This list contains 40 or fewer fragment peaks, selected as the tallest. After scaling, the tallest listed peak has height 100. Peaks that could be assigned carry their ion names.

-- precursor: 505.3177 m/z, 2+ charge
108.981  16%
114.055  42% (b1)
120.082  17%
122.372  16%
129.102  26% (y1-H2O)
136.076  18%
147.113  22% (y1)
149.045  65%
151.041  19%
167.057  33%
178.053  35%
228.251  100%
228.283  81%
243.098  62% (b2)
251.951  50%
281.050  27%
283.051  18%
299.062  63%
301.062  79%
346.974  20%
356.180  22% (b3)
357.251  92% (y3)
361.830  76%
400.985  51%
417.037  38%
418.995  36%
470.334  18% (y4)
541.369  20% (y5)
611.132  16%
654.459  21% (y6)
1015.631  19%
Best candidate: [Acetyl]-AELIAIPLK [high, 99%]
Modified residues: acetylation on the N-terminus; Molecular formula: C48H84N10O13; Share of listed intensity explained: 27%; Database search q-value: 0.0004; Neutral mass: 1008.621 Da; Residues whose order the peaks leave open: P7-L8

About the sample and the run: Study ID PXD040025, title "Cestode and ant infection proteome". Material from Temnothorax nylanderi was analysed. Protease: trypsin. Acquisition: HCD on Q Exactive HF.